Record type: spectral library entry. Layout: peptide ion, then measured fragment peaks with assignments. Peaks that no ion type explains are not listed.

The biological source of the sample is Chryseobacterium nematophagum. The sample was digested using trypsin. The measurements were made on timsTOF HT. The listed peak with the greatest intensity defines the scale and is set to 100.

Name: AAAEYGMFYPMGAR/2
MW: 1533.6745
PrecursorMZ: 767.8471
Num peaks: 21
272.122 4 internal AAE
343.161 14 b(4)+
346.141 6 internal AEY-H2O
364.151 10 internal AEY
435.188 7 internal AAEY
506.228 4 b(5)+
531.271 55 y(5)+
535.249 4 a(6)+
563.248 10 b(6)+
694.295 5 b(7)+
694.332 46 y(6)+
696.815 5 y(12)++
841.351 8 b(8)+
841.400 73 y(7)+
972.442 26 y(8)+
976.428 4 a(9)+
1004.418 4 b(9)+
1029.463 100 y(9)+
1192.524 50 y(10)+
1321.565 6 y(11)+
1392.608 4 y(12)+
Reliability: 0.99

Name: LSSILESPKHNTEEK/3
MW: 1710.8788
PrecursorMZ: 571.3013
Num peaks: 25
258.145 2 y(2)-H2O+
270.144 4 b(3)-H2O+
330.164 2 internal LES
356.216 2 internal ILE
383.227 3 b(4)-H2O+
506.248 2 y(4)+
526.265 2 y(9)-H2O++
535.267 12 y(9)++
620.288 6 y(5)+
739.341 2 y(6)-H2O+
747.387 3 y(13)-H2O++
757.342 11 y(6)+
885.443 2 y(7)+
982.495 10 y(8)+
1051.515 3 y(9)-H2O+
1069.528 10 y(9)+
1180.549 9 y(10)-H2O+
1198.570 5 y(10)+
1311.654 58 y(11)+
1424.742 22 y(12)+
1493.747 10 y(13)-H2O+
1511.774 100 y(13)+
1580.790 15 y(14)-H2O+
1598.804 87 y(14)+
1711.886 4 p+
Reliability: 0.99

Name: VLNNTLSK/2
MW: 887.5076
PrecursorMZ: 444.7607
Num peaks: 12
312.130 2 internal NNT-H2O
330.143 3 internal NNT
347.228 5 y(3)+
386.715 2 y(7)-NH3++
448.279 2 y(4)+
524.283 2 b(5)-H2O+
562.319 15 y(5)+
658.355 2 y(6)-H2O+
659.337 22 y(6)-NH3+
676.363 100 y(6)+
772.419 8 y(7)-NH3+
789.445 48 y(7)+
Reliability: 0.99

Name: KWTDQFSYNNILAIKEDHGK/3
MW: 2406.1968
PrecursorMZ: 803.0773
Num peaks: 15
341.192 39 y(3)+
634.272 33 b(10)-NH3++
713.361 40 y(6)+
788.380 43 b(6)-H2O+
806.394 32 b(6)+
897.485 40 y(8)+
1010.570 76 y(9)+
1034.015 80 b(17)++
1102.547 31 b(18)++
1170.532 54 b(9)+
1284.572 34 b(10)+
1397.646 50 b(11)+
1601.834 87 y(14)+
2093.020 100 y(18)+
2279.129 83 y(19)+
Reliability: 0.99